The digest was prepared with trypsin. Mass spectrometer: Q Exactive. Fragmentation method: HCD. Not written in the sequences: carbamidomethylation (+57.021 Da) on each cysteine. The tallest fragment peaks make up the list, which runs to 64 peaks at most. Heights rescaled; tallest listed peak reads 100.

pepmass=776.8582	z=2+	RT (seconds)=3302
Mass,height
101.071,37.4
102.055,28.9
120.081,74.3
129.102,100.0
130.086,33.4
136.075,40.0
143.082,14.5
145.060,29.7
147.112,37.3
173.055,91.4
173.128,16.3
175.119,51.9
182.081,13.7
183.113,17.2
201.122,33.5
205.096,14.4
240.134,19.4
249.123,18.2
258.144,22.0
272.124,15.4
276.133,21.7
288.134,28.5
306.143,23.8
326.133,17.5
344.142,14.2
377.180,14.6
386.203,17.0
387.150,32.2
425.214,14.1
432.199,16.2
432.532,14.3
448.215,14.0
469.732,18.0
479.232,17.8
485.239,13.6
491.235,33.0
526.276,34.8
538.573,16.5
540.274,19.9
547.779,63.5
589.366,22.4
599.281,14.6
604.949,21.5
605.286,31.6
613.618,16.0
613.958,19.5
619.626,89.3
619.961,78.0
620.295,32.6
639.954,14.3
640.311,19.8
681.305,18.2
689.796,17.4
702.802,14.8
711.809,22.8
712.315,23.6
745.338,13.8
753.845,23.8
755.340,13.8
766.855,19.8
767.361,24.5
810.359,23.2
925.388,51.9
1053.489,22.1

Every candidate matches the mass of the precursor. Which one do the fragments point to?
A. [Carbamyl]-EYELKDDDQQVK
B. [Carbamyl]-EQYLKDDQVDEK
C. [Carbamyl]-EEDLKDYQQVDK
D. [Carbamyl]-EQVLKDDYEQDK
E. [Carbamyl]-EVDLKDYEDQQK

E

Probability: 90%
Annotated peaks: {"101.07": "Q immonium", "102.06": "E immonium", "129.10": "y1-18", "130.09": "y1-17", "136.08": "Y immonium", "145.06": "a1", "147.11": "y1", "173.06": "b1", "258.14": "y2-17", "272.12": "b2", "386.20": "y3-17", "387.15": "b3", "810.36": "y6", "925.39": "y7", "1053.49": "y8"}